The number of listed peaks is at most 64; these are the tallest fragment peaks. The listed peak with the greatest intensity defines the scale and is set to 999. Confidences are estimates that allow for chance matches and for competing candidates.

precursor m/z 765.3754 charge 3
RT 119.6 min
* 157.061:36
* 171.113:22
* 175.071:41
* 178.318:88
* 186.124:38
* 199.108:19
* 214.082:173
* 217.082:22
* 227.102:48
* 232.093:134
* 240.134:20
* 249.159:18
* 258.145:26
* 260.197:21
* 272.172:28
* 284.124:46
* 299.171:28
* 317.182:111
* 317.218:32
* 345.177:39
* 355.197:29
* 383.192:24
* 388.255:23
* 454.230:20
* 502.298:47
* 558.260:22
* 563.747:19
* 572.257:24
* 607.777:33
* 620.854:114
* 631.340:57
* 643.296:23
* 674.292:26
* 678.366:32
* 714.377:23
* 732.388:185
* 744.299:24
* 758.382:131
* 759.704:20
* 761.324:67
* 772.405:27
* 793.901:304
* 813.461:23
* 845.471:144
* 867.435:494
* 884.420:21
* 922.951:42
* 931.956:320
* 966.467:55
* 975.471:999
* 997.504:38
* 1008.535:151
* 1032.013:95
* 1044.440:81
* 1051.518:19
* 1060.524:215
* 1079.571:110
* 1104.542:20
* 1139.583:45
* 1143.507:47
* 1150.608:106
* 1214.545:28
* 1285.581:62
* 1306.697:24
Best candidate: SSGLSEFAC(+57.02)DLLLEENTRPR, near certain
Modifications: carbamidomethylation on C9
Theoretical neutral mass: 2293.1009 Da
Cleavages seen: 11 of 19
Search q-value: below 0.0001
Residues the ladder does not order: L11-E14, E15-R18, P19-R20
Matched peaks:
975.471 → y16++
867.435 → y14++
931.956 → y15++
793.901 → y13++
1060.524 → y18++
214.082 → b3-H2O+
232.093 → b3+
758.382 → y12++
620.854 → y10++
317.182 → a4+
1032.013 → y17++
966.467 → y16-H2O++
922.951 → y15-H2O++
175.071 → b2+
345.177 → b4+
997.504 → y8-NH3+
157.061 → b2-H2O+
678.366 → y11++
272.172 → y2+
772.405 → y6+
258.145 → internal-SGL
217.082 → internal-SE
171.113 → internal-GL
884.420 → y7-NH3+
240.134 → internal-SGL-H2O
759.704 → prec-NH3+++
1051.518 → y18-H2O++
Apparently also in the isolation window: GDKGMNASPEGVAAYLTENAGKL/3 at m/z 765.05, with y2+ 260.197, y3+ 317.218, y4+ 388.255, y5+ 502.298, y6+ 631.340, b7+ 674.292, y7+ 732.388, b8+ 761.324, y8+ 845.471, y9+ 1008.535, b11+ 1044.440, y10+ 1079.571, b12+ 1143.507, y11+ 1150.608, b13+ 1214.545, b14+ 1285.581, y13+ 1306.697

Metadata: Recorded for this sample: organism: Homo sapiens; method: Orbitrap Fusion Lumos, trypsin digest, EThcD. Protease: trypsin. The technique used to fragment the peptides was HCD.